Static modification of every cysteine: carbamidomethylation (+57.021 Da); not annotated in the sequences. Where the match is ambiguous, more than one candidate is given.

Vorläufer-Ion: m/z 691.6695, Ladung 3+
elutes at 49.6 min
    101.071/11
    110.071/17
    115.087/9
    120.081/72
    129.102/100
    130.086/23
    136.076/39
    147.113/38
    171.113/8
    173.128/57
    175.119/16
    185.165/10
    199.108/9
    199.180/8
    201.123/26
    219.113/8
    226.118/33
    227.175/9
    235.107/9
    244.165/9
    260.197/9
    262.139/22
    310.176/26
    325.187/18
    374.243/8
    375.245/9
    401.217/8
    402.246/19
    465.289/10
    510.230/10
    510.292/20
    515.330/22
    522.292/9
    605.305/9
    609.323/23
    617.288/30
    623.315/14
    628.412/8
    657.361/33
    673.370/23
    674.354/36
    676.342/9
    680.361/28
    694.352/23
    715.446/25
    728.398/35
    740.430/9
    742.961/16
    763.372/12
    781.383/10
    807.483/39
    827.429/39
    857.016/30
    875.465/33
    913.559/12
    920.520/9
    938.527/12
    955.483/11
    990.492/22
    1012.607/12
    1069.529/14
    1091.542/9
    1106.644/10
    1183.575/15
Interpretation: VDGHTLASSNTDFAFSLYK
Posterior probability: 99%
Lower-ranked matches: none close
Elemental formula: C93H137N23O31; Monoisotopic mass: 2071.9851 Da; Precursor mass error: +0.8 ppm; Residues whose order the peaks leave open: V1-T5, S9-N10, S16-L17
Peak identities: 110.071 [H immonium], 120.081 [F immonium], 129.102 [y1-H2O], 130.086 [y1-NH3], 136.076 [Y immonium], 147.113 [y1], 310.176 [y2], 510.230 [b5], 510.292 [y4], 605.305 [b6-H2O], 623.315 [b6], 657.361 [y5], 676.342 [b7-H2O], 694.352 [b7], 728.398 [y6], 763.372 [b8-H2O], 781.383 [b8], 875.465 [y7], 990.492 [y8], 1091.542 [y9]
Apparently also in the isolation window: SLNNQFASFIDK [z=2] - 201.123 [b2], 262.139 [y2], 522.292 [y4], 609.323 [y5], 680.361 [y6], 827.429 [y7], 955.483 [y8], 1069.529 [y9], 1183.575 [y10]

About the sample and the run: Proteins were digested with trypsin. The measurements were made on Q Exactive HF-X.